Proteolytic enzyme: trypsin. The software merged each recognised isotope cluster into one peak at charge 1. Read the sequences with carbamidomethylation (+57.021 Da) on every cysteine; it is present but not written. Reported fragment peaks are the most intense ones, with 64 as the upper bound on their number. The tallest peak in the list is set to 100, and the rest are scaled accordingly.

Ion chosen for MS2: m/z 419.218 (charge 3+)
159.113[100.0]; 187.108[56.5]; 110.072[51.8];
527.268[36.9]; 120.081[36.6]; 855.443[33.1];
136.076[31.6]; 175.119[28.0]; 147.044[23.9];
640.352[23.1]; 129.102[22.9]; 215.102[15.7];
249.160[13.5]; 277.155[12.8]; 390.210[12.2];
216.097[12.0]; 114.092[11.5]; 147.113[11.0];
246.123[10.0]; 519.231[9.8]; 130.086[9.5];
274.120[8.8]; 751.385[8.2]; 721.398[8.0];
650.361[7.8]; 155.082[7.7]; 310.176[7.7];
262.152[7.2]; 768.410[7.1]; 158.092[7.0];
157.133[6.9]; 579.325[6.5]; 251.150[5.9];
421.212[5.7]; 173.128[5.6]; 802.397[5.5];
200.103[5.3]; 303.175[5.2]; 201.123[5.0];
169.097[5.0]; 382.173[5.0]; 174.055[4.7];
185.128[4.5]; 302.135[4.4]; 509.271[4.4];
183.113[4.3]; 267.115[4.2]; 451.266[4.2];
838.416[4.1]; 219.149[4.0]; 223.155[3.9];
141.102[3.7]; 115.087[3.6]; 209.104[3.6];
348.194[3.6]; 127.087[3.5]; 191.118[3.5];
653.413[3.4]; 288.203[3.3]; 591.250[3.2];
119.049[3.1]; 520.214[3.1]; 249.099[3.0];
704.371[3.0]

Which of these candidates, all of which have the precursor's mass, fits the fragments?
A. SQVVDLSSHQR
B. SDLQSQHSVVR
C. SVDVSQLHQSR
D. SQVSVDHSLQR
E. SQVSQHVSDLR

Final answer: C, SVDVSQLHQSR.

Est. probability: 99%
Fragment matches: a2 = 159.113, b2 = 187.108, imm H = 110.072, y4 = 527.268, y7 = 855.443, y1 = 175.119, y5 = 640.352, int VD = 215.102, y3 = 390.210, int SQ = 216.097, y6-NH3 = 751.385, y2 = 262.152, y6 = 768.410, y1-NH3 = 158.092, int LH = 251.150, b2-H2O = 169.097, b3 = 302.135, y7-NH3 = 838.416, int LH-CO = 223.155